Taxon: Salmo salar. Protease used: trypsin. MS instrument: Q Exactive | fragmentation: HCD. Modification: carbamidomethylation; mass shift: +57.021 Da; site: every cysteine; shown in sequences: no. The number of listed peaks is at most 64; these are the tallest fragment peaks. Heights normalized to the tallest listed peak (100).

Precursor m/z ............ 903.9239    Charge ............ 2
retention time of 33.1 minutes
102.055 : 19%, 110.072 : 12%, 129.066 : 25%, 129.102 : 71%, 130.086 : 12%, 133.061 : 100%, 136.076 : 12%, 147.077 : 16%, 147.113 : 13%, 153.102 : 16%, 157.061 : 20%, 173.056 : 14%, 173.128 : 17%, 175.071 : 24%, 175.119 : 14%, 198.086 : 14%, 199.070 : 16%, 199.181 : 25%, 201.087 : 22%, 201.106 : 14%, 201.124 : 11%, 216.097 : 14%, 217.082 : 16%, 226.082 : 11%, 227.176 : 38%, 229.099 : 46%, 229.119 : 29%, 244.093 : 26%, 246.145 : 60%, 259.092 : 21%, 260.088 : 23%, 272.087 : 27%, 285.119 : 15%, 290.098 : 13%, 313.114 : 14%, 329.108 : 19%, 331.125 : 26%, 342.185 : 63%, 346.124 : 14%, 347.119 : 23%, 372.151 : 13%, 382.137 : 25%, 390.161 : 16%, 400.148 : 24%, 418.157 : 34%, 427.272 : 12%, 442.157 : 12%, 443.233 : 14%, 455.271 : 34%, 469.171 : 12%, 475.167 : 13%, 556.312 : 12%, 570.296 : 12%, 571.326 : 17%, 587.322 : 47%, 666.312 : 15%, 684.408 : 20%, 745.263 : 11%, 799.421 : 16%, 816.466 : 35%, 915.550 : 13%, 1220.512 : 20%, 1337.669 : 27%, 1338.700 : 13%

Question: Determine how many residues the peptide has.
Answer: It has 17 residues.

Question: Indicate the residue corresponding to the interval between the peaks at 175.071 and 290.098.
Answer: The gap amounts to 115.027; the matching residue is aspartate (D) at residue mass 115.027.

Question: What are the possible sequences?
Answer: {"SSDGASEEEVKTPMLLN": "high, 99%"}

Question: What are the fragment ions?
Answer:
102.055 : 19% imm. E, 110.072 : 12% unassigned, 129.066 : 25% unassigned, 129.102 : 71% unassigned, 130.086 : 12% unassigned, 133.061 : 100% y1, 136.076 : 12% unassigned, 147.077 : 16% a2, 147.113 : 13% unassigned, 153.102 : 16% unassigned, 157.061 : 20% b2-18, 173.056 : 14% unassigned, 173.128 : 17% unassigned, 175.071 : 24% b2, 175.119 : 14% unassigned, 198.086 : 14% internal-GAS-18, 199.070 : 16% unassigned, 199.181 : 25% unassigned, 201.087 : 22% unassigned, 201.106 : 14% unassigned, 201.124 : 11% unassigned, 216.097 : 14% internal-GAS, 217.082 : 16% unassigned, 226.082 : 11% unassigned, 227.176 : 38% unassigned, 229.099 : 46% unassigned, 229.119 : 29% y2-17, 244.093 : 26% internal-DGA, 246.145 : 60% y2, 259.092 : 21% unassigned, 260.088 : 23% internal-SDG, 272.087 : 27% b3-18, 285.119 : 15% unassigned, 290.098 : 13% b3, 313.114 : 14% unassigned, 329.108 : 19% b4-18, 331.125 : 26% internal-SDGA, 342.185 : 63% internal-PML, 346.124 : 14% internal-SEE, 347.119 : 23% b4, 372.151 : 13% unassigned, 382.137 : 25% unassigned, 390.161 : 16% a5, 400.148 : 24% b5-18, 418.157 : 34% b5, 427.272 : 12% unassigned, 442.157 : 12% unassigned, 443.233 : 14% internal-TPML, 455.271 : 34% internal-PMLL, 469.171 : 12% unassigned, 475.167 : 13% internal-SEEE, 556.312 : 12% unassigned, 570.296 : 12% y5-17, 571.326 : 17% unassigned, 587.322 : 47% y5, 666.312 : 15% unassigned, 684.408 : 20% unassigned, 745.263 : 11% b8-18, 799.421 : 16% unassigned, 816.466 : 35% y7, 915.550 : 13% unassigned, 1220.512 : 20% unassigned, 1337.669 : 27% unassigned, 1338.700 : 13% unassigned

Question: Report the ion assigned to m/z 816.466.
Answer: Peak at m/z 816.466, assigned y7: the last 7 residues (KTPMLLN), charge 1+.

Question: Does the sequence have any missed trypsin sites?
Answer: The missed-cleavage count is 1, with no cut after K11.